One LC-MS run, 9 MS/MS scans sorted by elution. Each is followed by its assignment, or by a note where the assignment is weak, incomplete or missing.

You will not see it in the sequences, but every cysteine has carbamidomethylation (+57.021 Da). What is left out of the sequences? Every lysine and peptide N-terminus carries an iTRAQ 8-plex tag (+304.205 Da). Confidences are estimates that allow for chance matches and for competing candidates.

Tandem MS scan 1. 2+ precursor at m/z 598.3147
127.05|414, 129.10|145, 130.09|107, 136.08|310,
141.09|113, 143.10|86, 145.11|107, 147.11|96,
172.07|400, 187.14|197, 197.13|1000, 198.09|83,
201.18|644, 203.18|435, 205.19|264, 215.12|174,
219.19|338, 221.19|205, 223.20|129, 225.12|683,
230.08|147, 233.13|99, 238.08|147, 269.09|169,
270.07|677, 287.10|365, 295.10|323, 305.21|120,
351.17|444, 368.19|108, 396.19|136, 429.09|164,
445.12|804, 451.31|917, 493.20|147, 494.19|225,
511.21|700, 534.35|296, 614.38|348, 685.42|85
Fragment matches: -
Call: unknown
Measured neutral mass: 1194.615 Da

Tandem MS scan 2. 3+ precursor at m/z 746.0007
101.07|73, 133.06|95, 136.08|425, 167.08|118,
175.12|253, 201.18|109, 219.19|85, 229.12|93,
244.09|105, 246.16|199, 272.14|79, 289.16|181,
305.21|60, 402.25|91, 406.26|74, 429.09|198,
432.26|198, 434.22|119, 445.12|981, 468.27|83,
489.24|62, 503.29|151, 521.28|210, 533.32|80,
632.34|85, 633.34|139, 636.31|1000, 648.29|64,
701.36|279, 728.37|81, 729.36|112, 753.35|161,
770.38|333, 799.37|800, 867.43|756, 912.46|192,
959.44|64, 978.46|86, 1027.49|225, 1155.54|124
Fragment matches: -
Call: no confident match
Measured neutral mass: 2234.980 Da

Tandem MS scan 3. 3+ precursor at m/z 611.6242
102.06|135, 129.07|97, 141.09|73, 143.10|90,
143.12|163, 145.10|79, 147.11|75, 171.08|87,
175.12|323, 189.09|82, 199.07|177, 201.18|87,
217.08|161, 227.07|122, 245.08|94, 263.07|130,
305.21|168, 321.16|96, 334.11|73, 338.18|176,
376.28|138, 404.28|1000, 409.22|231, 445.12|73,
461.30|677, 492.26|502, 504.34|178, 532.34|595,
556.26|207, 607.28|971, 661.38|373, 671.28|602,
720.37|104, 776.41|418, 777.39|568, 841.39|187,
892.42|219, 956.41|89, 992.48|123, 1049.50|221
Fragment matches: 404.28 is b1 | 607.28 is y5-CH4SO | 461.30 is b2 | 671.28 is y5 | 532.34 is b3 | 777.39 is y7-CH4SO | 492.26 is y4-CH4SO | 776.41 is b5 | 661.38 is b4 | 175.12 is y1 | 409.22 is y3 | 1049.50 is b8 | 892.42 is y8-CH4SO | 556.26 is y4 | 841.39 is y7 | 504.34 is a3 | 199.07 is internal DT-H2O | 338.18 is y2 | 305.21 is cleaved tag | 217.08 is internal DT | 376.28 is a1 | 102.06 is immonium E | 263.07 is internal DM[Oxidation] | 992.48 is b7 | 227.07 is internal ED-H2O | 720.37 is y6-CH4SO | 129.07 is internal GA | 321.16 is y2-NH3 | 245.08 is internal ED | 956.41 is y8 | 189.09 is internal DT-CO | 334.11 is internal DM[Oxidation]A
Call: VGAEDTDGIDM[Oxidation]AYR
Confidence: 0.99
Alternatives: none in contention
Source protein: Alanine--tRNA ligase, cytoplasmic (Aars1, P50475) | Residues: 283-296 | Measured neutral mass: 1831.851 Da

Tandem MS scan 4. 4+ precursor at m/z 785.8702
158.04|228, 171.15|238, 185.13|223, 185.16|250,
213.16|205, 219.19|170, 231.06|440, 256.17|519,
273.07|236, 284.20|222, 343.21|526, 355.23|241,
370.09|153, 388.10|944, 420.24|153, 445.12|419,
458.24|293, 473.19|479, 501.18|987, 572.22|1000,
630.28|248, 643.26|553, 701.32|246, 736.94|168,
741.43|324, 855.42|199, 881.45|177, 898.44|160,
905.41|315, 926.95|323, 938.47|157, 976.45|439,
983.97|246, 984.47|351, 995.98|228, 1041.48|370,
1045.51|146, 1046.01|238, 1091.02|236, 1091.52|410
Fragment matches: -
Call: unknown
Measured neutral mass: 3139.452 Da

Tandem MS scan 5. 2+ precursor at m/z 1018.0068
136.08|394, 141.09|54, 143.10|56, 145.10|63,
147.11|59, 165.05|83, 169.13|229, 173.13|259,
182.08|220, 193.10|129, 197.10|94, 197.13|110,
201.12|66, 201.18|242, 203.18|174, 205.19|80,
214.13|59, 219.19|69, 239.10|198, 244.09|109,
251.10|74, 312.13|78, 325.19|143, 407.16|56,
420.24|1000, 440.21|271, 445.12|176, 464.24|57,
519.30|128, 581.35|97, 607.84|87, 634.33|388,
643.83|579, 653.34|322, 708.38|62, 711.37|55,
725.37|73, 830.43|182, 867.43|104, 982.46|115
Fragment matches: -
Call: no reliable match
Measured neutral mass: 2033.999 Da

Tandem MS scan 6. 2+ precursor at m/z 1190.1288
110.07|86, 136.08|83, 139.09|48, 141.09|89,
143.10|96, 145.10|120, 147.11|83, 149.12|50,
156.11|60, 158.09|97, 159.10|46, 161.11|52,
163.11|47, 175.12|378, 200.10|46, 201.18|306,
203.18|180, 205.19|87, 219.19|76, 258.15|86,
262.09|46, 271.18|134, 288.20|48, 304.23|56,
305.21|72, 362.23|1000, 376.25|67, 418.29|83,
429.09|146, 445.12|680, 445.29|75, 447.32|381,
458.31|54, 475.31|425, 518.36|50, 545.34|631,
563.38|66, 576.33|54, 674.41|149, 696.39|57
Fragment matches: 362.23 is b1 | 545.34 is y5 | 475.31 is b2 | 447.32 is a2 | 175.12 is y1 | 674.41 is b4 | 271.18 is y2-NH3 | 158.09 is y1-NH3 | 258.15 is internal SGI | 305.21 is cleaved tag | 458.31 is y4 | 518.36 is a3 | 288.20 is y2 | 200.10 is internal AQ | 262.09 is internal TC
Call: GLAQADDGTLITCVDSGILR
Confidence: 0.90
Alternatives: none in contention
Measured neutral mass: 2378.243 Da

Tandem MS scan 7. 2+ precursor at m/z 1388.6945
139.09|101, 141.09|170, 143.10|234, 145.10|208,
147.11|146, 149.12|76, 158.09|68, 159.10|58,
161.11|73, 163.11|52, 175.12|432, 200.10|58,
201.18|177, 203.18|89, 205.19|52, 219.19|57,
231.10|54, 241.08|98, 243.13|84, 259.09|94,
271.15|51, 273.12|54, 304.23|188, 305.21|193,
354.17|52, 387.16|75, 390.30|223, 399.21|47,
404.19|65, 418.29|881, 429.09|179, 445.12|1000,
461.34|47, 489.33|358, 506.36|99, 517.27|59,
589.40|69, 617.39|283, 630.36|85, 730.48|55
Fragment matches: 418.29 is b1 | 175.12 is y1 | 489.33 is b2 | 617.39 is b3 | 390.30 is a1 | 305.21 is cleaved tag | 241.08 is internal EE-H2O | 259.09 is internal EE | 630.36 is y5 | 243.13 is internal LE | 387.16 is y3-NH3 | 589.40 is a3 | 158.09 is y1-NH3 | 404.19 is y3 | 517.27 is y4 | 200.10 is internal AQ | 730.48 is b4 | 231.10 is internal TE | 273.12 is y2-NH3 | 461.34 is a2
Call: IAQLEEELEEEQGNTELINDR
Confidence: 0.90
Alternatives: none in contention
Source protein: Myosin-9 (Myh9, A0A8J8XU90) | Residues: 1752-1772 | Measured neutral mass: 2775.374 Da

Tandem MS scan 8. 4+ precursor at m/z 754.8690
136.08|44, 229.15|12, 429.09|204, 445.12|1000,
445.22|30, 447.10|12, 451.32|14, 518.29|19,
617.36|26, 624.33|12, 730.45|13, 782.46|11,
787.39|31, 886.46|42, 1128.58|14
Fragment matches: 136.08 is immonium Y | 886.46 is b5 | 787.39 is b4 | 617.36 is y5 | 518.29 is y4 | 1128.58 is b7 | 730.45 is y6 | 624.33 is b3
Call: GDFYVIEYAACDATYNEIVTLER
Confidence: 0.90
Alternatives: none in contention
Measured neutral mass: 3015.447 Da

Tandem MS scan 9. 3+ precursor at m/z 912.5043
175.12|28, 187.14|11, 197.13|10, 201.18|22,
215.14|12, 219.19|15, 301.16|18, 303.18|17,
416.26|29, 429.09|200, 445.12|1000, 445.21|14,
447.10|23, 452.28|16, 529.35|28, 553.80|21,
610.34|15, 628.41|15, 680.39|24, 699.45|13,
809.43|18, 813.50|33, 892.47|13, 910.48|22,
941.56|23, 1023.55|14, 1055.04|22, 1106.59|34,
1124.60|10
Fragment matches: 1106.59 is b7-H2O | 813.50 is y7 | 416.26 is y3 | 175.12 is y1 | 529.35 is y4 | 680.39 is b3 | 941.56 is y8 | 910.48 is b5 | 809.43 is b4 | 303.18 is y2 | 452.28 is b1 | 628.41 is y5 | 1023.55 is b6 | 892.47 is b5-H2O | 699.45 is y6 | 1124.60 is b7
Call: FLDETLTLEEADLQNAVIIQR
Confidence: 0.90
Alternatives: none in contention
Source protein: UBX domain-containing protein 2A (Ubxn2a, D3ZID8) | Residues: 227-247 | Measured neutral mass: 2734.491 Da

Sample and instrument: Sample species: Rattus rattus. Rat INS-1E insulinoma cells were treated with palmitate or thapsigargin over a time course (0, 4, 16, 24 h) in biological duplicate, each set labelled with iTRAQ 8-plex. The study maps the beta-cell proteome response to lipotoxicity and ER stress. Sample conditions: material: INS-1E insulinoma cells; strain: INS-1E. Proteolytic enzyme: trypsin. Run on LTQ Orbitrap Velos, fragmented with HCD.